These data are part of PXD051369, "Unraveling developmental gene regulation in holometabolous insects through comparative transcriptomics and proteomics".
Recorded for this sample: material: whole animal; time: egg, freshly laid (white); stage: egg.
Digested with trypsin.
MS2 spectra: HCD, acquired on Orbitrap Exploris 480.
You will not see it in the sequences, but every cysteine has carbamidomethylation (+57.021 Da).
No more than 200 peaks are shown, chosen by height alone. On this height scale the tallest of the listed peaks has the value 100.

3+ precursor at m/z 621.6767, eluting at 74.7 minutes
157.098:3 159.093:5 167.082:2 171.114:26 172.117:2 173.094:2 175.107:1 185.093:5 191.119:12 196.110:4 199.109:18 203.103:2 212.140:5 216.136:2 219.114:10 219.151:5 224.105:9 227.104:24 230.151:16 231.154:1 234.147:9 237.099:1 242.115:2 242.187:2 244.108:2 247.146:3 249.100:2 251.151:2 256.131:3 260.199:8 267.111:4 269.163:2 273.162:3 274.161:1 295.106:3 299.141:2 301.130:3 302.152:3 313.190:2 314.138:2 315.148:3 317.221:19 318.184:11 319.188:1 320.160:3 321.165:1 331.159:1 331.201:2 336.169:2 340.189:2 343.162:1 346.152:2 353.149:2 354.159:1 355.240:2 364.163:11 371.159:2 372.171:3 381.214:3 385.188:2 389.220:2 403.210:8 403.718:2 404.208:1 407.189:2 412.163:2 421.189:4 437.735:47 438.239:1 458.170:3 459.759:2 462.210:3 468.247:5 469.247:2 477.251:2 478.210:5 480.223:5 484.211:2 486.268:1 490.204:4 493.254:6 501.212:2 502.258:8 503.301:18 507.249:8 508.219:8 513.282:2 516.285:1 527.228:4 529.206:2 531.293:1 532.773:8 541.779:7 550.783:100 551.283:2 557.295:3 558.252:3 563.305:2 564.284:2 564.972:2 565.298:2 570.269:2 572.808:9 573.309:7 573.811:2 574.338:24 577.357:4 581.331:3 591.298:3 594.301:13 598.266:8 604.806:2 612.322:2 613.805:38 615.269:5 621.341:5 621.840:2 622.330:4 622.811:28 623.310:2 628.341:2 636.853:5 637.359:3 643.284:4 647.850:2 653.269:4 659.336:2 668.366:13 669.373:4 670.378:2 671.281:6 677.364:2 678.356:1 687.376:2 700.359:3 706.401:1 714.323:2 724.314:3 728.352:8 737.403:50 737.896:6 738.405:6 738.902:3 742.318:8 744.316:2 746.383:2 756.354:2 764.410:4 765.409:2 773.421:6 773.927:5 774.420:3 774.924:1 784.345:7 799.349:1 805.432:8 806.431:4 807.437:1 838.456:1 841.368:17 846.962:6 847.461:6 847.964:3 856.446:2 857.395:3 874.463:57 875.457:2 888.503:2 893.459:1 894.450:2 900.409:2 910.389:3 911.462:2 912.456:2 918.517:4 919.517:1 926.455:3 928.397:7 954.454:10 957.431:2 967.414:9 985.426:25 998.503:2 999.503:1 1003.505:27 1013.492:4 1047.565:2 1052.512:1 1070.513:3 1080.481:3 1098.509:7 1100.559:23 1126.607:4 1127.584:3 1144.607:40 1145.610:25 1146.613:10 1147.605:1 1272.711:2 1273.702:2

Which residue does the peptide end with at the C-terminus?
K, that is, lysine.

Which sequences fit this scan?
AVFATTKPEIHSLSFSK (prob. 0.99)

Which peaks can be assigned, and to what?
y2 +SK 234.147; y3 +F 381.214; y4 +S 468.247; y5 +L 581.331; y6 +S 668.366; y7 +H 805.432; y7(2+) 403.210; y8 +I 918.517; y8(2+) 459.759; y9 +E 1047.565; y10 +P 1144.607; y10(2+) 572.808; y11 +K 1272.711; y11(2+) 636.853; y12(2+) +T 687.376; y14(2+) +AT 773.421; y15(2+) +F 846.962; y15(3+) 564.972; b2 +AV 171.114; b3 +F 318.184; b4 +A 389.220; y2-H2O 216.136; y10-H2O 1126.607; y10-NH3 1127.584; y10-NH3(2+) 564.284; y11-NH3(2+) 628.341; y14-H2O(2+) 764.410; y15-NH3(2+) 838.456; b2 iso1 172.117; b3 iso1 319.188; y4 iso1 469.247; y10(2+) iso1 573.309; y10(2+) iso2 573.811; y11(2+) iso1 637.359; y6 iso1 669.373; y6 iso2 670.378; y14(2+) iso1 773.927; y7 iso1 806.431; y7 iso2 807.437; y15(2+) iso1 847.461; y15(2+) iso2 847.964; y8 iso1 919.517; y10 iso1 1145.610; y10 iso2 1146.613